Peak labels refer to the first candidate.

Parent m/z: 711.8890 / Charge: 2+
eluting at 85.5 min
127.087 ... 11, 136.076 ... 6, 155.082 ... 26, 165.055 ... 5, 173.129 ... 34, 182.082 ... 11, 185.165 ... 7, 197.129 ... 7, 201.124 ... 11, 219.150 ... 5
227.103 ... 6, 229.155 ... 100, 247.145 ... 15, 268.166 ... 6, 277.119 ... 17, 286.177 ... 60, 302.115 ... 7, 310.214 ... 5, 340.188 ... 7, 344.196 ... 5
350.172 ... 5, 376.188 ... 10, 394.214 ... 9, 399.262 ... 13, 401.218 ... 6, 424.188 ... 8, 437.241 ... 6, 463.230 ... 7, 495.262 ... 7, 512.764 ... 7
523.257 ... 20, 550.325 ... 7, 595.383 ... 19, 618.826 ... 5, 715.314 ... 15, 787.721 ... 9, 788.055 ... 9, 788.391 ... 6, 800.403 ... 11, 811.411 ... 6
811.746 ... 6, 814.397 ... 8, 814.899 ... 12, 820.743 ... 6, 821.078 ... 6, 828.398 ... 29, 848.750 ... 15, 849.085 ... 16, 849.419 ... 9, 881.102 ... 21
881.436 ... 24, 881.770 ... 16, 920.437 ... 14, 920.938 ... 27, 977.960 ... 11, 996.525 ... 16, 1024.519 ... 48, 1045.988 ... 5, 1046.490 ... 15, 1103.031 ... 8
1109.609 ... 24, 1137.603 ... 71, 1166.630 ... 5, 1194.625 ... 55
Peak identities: y2 at 229.16, y3 at 286.18, y4 at 399.26, y6 at 595.38, b7 at 715.31, b8 at 828.40, b9(2+) at 463.23, b10 at 1024.52, b10(2+) at 512.76, b11 at 1137.60, b12 at 1194.63, y3-H2O at 268.17, a8 at 800.40, a10 at 996.53, a11 at 1109.61, a12 at 1166.63, int GP-CO at 127.09, int GP at 155.08, int PV at 197.13, int IPV at 310.21
Interpretation: ASGDNNRIPVIGPL
Confidence: 90%
Calculated mass: 1421.7627 Da; Error: +0.5 ppm; Matched intensity: 53%; Backbone bonds with an ion: 6 of 13; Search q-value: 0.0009; Protein match: Lysosomal phospholipase A and acyltransferase (PLA2G15, Q8NCC3); Protein positions: 241-254; Organism: Homo sapiens; Stretches of unproven order: A1-R7, P13-L14

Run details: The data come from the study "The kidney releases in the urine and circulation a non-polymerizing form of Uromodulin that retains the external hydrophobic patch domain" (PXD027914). Sampled organism(s): Homo sapiens. Conditions of this sample: method: Orbitrap Fusion Lumos, chymotrypsin digest, EThcD. The digestion used chymotrypsin. Ion dissociation was performed by HCD.